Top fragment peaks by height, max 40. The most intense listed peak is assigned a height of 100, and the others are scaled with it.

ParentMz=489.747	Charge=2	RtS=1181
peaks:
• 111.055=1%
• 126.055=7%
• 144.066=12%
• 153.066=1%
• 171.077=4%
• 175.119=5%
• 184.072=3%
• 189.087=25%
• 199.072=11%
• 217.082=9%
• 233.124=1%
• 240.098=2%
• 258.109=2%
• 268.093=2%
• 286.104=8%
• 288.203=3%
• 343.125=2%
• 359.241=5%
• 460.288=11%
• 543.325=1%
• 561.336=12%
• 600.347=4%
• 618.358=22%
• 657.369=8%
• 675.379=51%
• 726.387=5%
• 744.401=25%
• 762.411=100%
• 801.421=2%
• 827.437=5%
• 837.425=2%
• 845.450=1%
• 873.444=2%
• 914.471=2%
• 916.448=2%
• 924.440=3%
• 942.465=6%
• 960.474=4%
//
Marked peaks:
y1+ +R	175.12
y2+ +L	288.20
y3+ +A	359.24
y4+ +T	460.29
y5+ +T	561.34
y6+ +G	618.36
y7+ +G	675.38
y8+ +S	762.41
b2+ +DT	217.08
y5-H2O+	543.33
y6-H2O+	600.35
y7-H2O+	657.37
y8-H2O+	744.40
y9-H2O+	845.45
b2-H2O+	199.07
b3-H2O+	286.10
b4-H2O+	343.13
a2+	189.09
Potential peptides: {"DTSGGTTALR": "99%"}
Mods: none; Elemental formula: C38H67N13O17; Explained intensity: 82%; Backbone bonds with an ion: 8 of 9; Protein's organism: Homo sapiens; Stretches of unproven order: D1-T2

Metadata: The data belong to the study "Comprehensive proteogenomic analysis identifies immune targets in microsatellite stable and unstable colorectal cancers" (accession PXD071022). Sampled organism(s): Homo sapiens. Sample conditions: material: primary tumor tissue (colon); clinical group: colorectal adenocarcinoma; extract: HLA class I peptides (W6/32 immunoprecipitation). Digestion protocol: none (no protease). Instrument for these spectra: Orbitrap Ascend.